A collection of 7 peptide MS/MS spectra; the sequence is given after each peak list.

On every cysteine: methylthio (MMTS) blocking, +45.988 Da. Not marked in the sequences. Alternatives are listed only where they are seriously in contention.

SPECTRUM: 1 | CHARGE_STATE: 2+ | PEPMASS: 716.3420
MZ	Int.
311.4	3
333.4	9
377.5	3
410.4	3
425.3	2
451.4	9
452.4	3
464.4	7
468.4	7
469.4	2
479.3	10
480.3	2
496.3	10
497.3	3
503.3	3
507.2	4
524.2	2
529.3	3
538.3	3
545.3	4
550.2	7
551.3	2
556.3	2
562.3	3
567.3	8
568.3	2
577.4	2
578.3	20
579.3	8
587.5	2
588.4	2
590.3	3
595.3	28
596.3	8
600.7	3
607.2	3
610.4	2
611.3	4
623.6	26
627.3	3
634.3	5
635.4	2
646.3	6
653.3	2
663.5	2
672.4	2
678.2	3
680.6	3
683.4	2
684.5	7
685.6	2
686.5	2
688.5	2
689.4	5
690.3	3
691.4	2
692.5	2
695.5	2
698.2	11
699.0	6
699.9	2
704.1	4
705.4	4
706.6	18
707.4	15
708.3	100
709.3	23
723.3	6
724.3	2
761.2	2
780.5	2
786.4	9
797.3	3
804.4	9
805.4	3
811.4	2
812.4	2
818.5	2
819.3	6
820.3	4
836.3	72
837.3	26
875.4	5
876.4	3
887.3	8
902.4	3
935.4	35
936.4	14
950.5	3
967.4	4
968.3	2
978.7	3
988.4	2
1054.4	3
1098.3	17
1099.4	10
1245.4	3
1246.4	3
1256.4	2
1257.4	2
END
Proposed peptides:
1. ANFYVQPFSSDR via the M+1 peak (99%)
Assignments: 333.4 -> b3; 464.4 -> y4; 479.3 -> b4-NH3; 480.3 -> b4-NH3 iso1; 496.3 -> b4; 497.3 -> b4 iso1; 567.3 -> a5; 578.3 -> b5-NH3; 579.3 -> b5-NH3 iso1; 595.3 -> b5; 596.3 -> b5 iso1; 611.3 -> y5; 623.6 -> y10^2+; 705.4 -> b6-H2O; 708.3 -> y6; 709.3 -> y6 iso1; 723.3 -> b6; 724.3 -> b6 iso1; 818.5 -> y7-H2O; 819.3 -> y7-NH3; 836.3 -> y7; 837.3 -> y7 iso1; 935.4 -> y8; 936.4 -> y8 iso1; 950.5 -> b8-NH3; 967.4 -> b8; 968.3 -> b8 iso1; 1054.4 -> b9; 1098.3 -> y9; 1099.4 -> y9 iso1

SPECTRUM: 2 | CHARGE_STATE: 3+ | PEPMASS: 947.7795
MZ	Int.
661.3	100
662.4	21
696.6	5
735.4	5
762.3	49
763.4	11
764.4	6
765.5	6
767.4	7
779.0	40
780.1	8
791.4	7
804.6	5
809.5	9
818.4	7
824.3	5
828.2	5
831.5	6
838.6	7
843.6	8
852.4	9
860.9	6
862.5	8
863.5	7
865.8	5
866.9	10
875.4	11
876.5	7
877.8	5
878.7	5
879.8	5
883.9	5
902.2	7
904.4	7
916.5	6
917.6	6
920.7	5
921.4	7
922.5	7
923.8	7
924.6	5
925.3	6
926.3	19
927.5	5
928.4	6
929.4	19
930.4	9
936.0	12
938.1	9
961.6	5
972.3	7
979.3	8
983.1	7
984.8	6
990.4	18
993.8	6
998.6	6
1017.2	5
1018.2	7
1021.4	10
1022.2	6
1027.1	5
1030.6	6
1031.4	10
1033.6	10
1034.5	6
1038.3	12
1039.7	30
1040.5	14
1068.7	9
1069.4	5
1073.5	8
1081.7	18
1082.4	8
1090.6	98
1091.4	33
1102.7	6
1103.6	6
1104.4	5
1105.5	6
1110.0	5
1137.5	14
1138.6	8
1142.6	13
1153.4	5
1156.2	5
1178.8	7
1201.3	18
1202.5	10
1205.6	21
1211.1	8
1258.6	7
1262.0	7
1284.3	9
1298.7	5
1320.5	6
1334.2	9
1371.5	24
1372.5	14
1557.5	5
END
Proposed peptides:
1. LNANPNDDAIYGINAFFDLTPEEMR via the M+1 peak (90%)
Assignments: 661.3 -> y5; 662.4 -> y5 iso1; 762.3 -> y6; 763.4 -> y6 iso1; 779.0 -> b15^2+; 852.4 -> b16^2+; 875.4 -> y7; 876.5 -> y7 iso1; 925.3 -> b9; 926.3 -> b17^2+; 990.4 -> y8; 1021.4 -> b10-NH3; 1022.2 -> b10-NH3 iso1; 1038.3 -> b10; 1039.7 -> b19^2+; 1081.7 -> b20-H2O^2+; 1090.6 -> b20^2+; 1137.5 -> y9; 1138.6 -> y9 iso1; 1201.3 -> b11; 1202.5 -> b11 iso1; 1205.6 -> y21-H2O^2+; 1258.6 -> b12; 1284.3 -> y10; 1371.5 -> b13; 1372.5 -> b13 iso1

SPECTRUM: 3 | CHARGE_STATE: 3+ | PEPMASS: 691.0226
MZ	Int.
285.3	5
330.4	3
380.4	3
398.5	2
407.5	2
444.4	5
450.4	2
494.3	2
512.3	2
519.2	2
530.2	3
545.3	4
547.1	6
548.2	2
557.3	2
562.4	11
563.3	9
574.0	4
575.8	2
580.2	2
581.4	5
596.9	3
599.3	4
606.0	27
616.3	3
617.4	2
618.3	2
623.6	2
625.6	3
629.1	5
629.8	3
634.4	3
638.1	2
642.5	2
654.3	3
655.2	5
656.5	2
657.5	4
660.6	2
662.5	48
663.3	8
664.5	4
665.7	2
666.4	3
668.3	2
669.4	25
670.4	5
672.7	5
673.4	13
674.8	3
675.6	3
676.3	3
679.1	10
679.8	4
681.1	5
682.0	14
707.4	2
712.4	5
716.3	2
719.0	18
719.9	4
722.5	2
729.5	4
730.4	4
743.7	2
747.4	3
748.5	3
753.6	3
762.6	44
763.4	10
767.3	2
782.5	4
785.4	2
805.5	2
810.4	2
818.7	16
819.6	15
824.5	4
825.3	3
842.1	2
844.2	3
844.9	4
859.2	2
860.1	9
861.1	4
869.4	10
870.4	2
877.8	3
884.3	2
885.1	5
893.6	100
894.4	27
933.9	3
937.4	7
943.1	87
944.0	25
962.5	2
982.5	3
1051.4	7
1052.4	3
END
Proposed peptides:
1. GQVCLSIISPEHWKPTTK via the M+1 peak (99%)
Assignments: 562.4 -> y9^2+; 606.0 -> y10^2+; 634.4 -> b6; 662.5 -> y11^2+; 719.0 -> y12^2+; 747.4 -> b7; 762.6 -> y13^2+; 818.7 -> y14^2+; 893.6 -> y15^2+; 943.1 -> y16^2+

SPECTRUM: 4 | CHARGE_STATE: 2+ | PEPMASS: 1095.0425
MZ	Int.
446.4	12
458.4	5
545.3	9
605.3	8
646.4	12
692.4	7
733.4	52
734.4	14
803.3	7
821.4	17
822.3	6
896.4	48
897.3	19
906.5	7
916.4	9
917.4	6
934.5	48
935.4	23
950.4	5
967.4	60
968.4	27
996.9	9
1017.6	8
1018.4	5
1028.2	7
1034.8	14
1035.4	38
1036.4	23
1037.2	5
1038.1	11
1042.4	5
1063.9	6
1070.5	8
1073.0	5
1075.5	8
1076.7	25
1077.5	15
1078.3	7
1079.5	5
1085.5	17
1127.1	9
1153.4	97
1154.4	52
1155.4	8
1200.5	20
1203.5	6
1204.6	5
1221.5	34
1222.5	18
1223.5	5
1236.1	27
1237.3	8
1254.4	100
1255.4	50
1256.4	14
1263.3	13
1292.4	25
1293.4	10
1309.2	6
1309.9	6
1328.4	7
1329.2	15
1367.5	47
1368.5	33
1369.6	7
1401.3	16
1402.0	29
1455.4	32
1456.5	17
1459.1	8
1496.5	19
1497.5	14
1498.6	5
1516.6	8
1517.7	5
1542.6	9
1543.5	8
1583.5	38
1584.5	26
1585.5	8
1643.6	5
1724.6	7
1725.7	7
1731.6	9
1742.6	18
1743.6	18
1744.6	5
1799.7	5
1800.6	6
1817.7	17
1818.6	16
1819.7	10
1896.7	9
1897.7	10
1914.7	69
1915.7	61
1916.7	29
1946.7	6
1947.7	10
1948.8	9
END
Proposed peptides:
1. LKESFSELTGEAYSTVGDVR via the M+1 peak (99%)
Assignments: 545.3 -> y5; 605.3 -> b5; 646.4 -> y6; 692.4 -> b6; 733.4 -> y7; 734.4 -> y7 iso1; 803.3 -> b7-H2O; 821.4 -> b7; 822.3 -> b7 iso1; 896.4 -> y8; 897.3 -> y8 iso1; 906.5 -> a8; 916.4 -> b8-H2O; 934.5 -> b8; 935.4 -> b8 iso1; 950.4 -> y9-NH3; 967.4 -> y9; 968.4 -> y9 iso1; 1035.4 -> b9; 1036.4 -> b9 iso1; 1038.1 -> y19^2+; 1075.5 -> b10-NH3; 1085.5 -> p-H2O^2+; 1153.4 -> y11; 1154.4 -> y11 iso1; 1203.5 -> b11-H2O; 1204.6 -> b11-H2O iso1; 1221.5 -> b11; 1222.5 -> b11 iso1; 1254.4 -> y12; 1255.4 -> y12 iso1; 1292.4 -> b12; 1293.4 -> b12 iso1; 1367.5 -> y13; 1368.5 -> y13 iso1; 1455.4 -> b13; 1456.5 -> b13 iso1; 1496.5 -> y14; 1497.5 -> y14 iso1; 1542.6 -> b14; 1543.5 -> b14 iso1; 1583.5 -> y15; 1584.5 -> y15 iso1; 1643.6 -> b15; 1724.6 -> b16-H2O; 1742.6 -> b16; 1743.6 -> b16 iso1; 1800.6 -> y17-NH3; 1817.7 -> y17; 1818.6 -> y17 iso1; 1896.7 -> b18-H2O; 1914.7 -> b18; 1915.7 -> b18 iso1; 1946.7 -> y18

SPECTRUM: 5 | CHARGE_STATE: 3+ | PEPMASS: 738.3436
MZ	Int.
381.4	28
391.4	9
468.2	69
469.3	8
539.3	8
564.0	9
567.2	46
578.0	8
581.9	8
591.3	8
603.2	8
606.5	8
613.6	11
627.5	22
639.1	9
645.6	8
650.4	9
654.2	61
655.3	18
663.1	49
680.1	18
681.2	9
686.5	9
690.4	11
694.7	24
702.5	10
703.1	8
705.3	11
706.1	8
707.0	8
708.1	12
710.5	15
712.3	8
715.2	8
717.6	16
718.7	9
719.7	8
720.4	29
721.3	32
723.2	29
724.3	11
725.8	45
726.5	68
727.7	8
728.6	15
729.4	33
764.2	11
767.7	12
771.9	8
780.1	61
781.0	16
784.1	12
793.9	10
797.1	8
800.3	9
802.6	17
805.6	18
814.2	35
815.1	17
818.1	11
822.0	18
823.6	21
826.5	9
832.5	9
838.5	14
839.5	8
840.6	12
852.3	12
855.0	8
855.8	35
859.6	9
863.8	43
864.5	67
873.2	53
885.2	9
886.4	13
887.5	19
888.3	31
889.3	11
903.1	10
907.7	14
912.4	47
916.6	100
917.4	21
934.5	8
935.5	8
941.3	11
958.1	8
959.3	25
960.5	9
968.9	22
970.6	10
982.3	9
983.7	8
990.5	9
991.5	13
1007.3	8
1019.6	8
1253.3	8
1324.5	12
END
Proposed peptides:
1. KLCPQLDYFVAFSSVSCGR via the M+1 peak (99%)
Assignments: 468.2 -> y4; 469.3 -> y4 iso1; 567.2 -> y5; 578.0 -> b9^2+; 603.2 -> y11^2+; 627.5 -> b10^2+; 654.2 -> y6; 655.3 -> y6 iso1; 663.1 -> b11^2+; 723.2 -> y7-H2O; 724.3 -> y7-H2O iso1; 729.4 -> b6; 780.1 -> b13^2+; 823.6 -> b14^2+; 873.2 -> b15^2+; 888.3 -> y8; 889.3 -> y8 iso1; 916.6 -> b16^2+; 959.3 -> y9; 960.5 -> y9 iso1; 1019.6 -> b18^2+

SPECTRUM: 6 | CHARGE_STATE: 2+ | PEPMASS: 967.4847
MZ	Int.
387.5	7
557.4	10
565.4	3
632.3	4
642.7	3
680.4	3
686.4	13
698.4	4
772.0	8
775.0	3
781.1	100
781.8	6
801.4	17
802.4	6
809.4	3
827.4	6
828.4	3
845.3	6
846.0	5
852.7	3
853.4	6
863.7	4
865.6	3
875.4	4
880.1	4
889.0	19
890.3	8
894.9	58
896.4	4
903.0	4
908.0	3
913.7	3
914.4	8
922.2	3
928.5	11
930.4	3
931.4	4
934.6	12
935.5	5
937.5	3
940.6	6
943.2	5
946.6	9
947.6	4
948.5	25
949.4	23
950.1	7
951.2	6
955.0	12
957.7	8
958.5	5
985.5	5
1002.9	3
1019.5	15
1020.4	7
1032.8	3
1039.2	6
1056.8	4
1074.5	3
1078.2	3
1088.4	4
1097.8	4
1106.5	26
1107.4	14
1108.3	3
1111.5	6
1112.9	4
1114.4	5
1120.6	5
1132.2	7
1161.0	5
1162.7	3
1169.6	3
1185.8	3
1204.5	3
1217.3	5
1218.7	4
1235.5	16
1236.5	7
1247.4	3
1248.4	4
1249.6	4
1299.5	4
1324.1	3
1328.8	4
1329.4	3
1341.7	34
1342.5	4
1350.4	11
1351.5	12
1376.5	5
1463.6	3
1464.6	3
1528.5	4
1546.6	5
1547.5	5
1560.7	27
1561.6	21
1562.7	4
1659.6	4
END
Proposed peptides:
1. GVSEPLDESAFDEGLIVR via the M+1 peak (99%)
Assignments: 557.4 -> y5; 680.4 -> b7-H2O; 686.4 -> y6; 698.4 -> b7; 781.1 -> y14^2+; 801.4 -> y7; 802.4 -> y7 iso1; 809.4 -> b8-H2O; 827.4 -> b8; 828.4 -> b8 iso1; 889.0 -> y16^2+; 896.4 -> b9-H2O; 914.4 -> b9; 930.4 -> y8-H2O; 931.4 -> y8-NH3; 948.5 -> y8; 957.7 -> p-H2O^2+; 985.5 -> b10; 1019.5 -> y9; 1020.4 -> y9 iso1; 1088.4 -> y10-H2O; 1106.5 -> y10; 1107.4 -> y10 iso1; 1114.4 -> b11-H2O; 1235.5 -> y11; 1236.5 -> y11 iso1; 1247.4 -> b12; 1350.4 -> y12; 1376.5 -> b13; 1463.6 -> y13; 1464.6 -> y13 iso1; 1528.5 -> b15-H2O; 1546.6 -> b15; 1547.5 -> b15 iso1; 1560.7 -> y14; 1561.6 -> y14 iso1; 1659.6 -> b16

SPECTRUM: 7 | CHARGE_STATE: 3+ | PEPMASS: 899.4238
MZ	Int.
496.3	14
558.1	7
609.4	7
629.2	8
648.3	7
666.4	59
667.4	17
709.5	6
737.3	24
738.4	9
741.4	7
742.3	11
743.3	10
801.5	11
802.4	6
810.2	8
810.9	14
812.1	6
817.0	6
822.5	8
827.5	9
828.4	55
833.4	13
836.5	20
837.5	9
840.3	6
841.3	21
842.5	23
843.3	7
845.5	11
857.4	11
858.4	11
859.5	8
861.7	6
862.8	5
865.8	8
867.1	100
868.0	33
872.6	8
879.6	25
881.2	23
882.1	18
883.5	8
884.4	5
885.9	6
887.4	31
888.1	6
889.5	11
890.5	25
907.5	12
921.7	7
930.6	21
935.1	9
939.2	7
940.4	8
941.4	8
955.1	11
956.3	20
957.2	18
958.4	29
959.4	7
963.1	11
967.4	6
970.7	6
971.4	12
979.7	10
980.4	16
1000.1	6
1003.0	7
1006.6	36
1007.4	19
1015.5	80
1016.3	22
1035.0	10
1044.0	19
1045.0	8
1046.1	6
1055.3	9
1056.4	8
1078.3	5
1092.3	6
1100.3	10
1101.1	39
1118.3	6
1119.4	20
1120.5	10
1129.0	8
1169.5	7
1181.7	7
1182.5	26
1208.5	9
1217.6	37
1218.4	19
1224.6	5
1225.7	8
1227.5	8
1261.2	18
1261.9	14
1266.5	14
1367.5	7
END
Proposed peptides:
1. DKYCTFNDDIQGTAAVAVAGLYASR via the M+1 peak (95%)
Assignments: 496.3 -> y4; 609.4 -> y5; 648.3 -> y6-H2O; 666.4 -> y6; 667.4 -> y6 iso1; 737.3 -> y7; 738.4 -> y7 iso1; 836.5 -> y8; 837.5 -> y8 iso1; 845.5 -> b15^2+; 889.5 -> y18^2+ or y9-H2O; 907.5 -> y9; 930.6 -> b17^2+; 1006.6 -> y10; 1007.4 -> y10 iso1; 1015.5 -> b19^2+; 1044.0 -> b20^2+; 1217.6 -> b23^2+; 1261.2 -> b24^2+

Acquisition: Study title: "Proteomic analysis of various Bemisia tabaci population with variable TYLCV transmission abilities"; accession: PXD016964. Source organism: Bemisia tabaci. Adults ground in liquid nitrogen, TCA-acetone precipitation, urea solubilisation, DTT reduction, MMTS blocking, trypsin digestion, SPE desalting; nanoLC C18 on LTQ Orbitrap Velos, top-10 DDA, triplicate injections with blanks. Recorded for this sample: material: whole adult insects; medium: cotton seedlings. The peptides come from proteins digested with trypsin. The instrument used was LTQ Orbitrap Velos. MS2 resolution: low (0.5 m/z tolerance).